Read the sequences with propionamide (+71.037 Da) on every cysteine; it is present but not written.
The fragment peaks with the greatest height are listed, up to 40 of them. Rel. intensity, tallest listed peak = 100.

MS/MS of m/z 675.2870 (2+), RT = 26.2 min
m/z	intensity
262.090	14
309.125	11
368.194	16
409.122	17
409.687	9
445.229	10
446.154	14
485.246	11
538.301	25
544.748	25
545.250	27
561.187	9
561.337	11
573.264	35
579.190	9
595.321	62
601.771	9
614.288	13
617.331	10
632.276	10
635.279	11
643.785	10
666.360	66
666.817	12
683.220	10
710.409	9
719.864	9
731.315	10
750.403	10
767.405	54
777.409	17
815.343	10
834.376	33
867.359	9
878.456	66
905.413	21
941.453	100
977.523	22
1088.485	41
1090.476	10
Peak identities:
941.453: y8
666.360: y6
595.321: y5
767.405: y7
1088.485: y9
545.250: y9^2 13C
538.301: y4
544.748: y9^2
409.122: b3
262.090: b2
Proposed peptides:
1) SCM[Oxidation]CTAGYSLR (confidence 99%)
Chemical formula: C53H88N16O19S3
Theoretical neutral mass: 1348.5574 Da
Explained intensity: 49%
Backbone bonds with an ion: 6 of 10
From protein: Prolow-density lipoprotein receptor-related protein 1 (LRP1, Q07954)
Species: Homo sapiens
Precursor neutral mass: 1348.559 Da
Residues the ladder does not order: S1-C2, Y8-R11
Probable co-eluting peptide: DSQDAGGFGPEDR (2+), giving b4 446.154, y5 573.264, y8 834.376, y9 905.413

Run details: The biological source of the sample is Homo sapiens. The sample was digested using trypsin. Acquired on timsTOF Pro.